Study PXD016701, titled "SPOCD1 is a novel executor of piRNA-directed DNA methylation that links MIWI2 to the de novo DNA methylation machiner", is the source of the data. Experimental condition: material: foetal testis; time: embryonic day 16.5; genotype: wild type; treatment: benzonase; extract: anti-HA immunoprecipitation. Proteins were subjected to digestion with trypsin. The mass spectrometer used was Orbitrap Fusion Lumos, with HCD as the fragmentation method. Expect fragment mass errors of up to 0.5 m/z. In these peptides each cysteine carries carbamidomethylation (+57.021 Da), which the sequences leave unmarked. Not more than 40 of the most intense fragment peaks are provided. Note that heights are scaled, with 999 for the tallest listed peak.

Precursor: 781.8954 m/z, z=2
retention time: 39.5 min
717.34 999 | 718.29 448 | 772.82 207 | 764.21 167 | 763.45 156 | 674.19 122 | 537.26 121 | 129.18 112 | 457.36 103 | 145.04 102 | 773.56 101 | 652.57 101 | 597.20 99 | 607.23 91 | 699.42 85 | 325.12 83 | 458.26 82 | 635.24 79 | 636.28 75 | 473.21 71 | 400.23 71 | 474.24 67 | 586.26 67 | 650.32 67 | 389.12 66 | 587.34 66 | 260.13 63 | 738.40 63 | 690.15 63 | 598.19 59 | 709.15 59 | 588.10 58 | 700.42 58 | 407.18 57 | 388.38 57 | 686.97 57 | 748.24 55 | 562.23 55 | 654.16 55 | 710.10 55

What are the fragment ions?
772.82 → prec-H2O++
674.19 → y(12)++
129.18 → y(1)-H2O
652.57 → b(12)++
389.12 → y(3)
260.13 → y(2)
738.40 → y(13)++
748.24 → y(6)

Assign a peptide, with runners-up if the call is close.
{"SKGDALDKCQAELK": "99%"}

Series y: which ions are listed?
y2, y3, y6, y12 and y13.

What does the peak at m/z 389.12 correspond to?
Ion: y(3). m/z: 389.12. Corresponds to the last 3 residues (ELK), charge 1+.

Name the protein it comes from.
BAR/IMD domain-containing adapter protein 2 (Baiap2, Q8BKX1), residues 129 to 142.

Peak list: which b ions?
b12.